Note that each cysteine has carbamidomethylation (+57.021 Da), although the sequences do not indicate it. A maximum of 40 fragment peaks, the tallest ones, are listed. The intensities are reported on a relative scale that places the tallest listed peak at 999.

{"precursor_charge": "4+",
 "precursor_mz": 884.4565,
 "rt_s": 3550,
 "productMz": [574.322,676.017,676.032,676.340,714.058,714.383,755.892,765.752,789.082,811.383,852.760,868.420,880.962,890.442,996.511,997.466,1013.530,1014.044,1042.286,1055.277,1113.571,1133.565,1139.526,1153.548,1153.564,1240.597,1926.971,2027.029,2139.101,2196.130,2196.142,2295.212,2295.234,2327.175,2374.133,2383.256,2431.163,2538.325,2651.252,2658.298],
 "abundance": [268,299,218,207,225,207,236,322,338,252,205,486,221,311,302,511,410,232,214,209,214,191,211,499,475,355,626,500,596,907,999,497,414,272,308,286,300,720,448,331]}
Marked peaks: 574.322 y5, 868.420 y7, 997.466 y8, 1153.564 y10, 1240.597 y11, 1926.971 b19, 1013.530 b20^2+, 676.017 b20^3+, 2139.101 b21, 2196.142 b22, 2295.212 b23, 765.752 b23^3+, 2538.325 b26, 676.340 b7-NH3
ID: IAVQHGSVGTISDPHEIANVLGVSGVEYMIENAK, probability 0.90
Elemental formula: C154H248N42O51S
Explained intensity: 46%
Backbone bonds with an ion: 9 of 33
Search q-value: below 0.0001
Organism: Chryseobacterium nematophagum
Neutral mass: 3533.797 Da
Order not fixed by the main ion series: I1-N19, G25-V26, Y28-M29, I30-K34

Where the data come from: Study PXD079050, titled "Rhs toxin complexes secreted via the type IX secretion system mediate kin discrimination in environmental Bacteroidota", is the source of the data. The sample is from Chryseobacterium nematophagum. Conditions of this sample: material: culture supernatant (secreted proteins); genotype: wild type; time: overnight culture; extract: TCA precipitation. Protease used: trypsin. Spectra were acquired on timsTOF HT.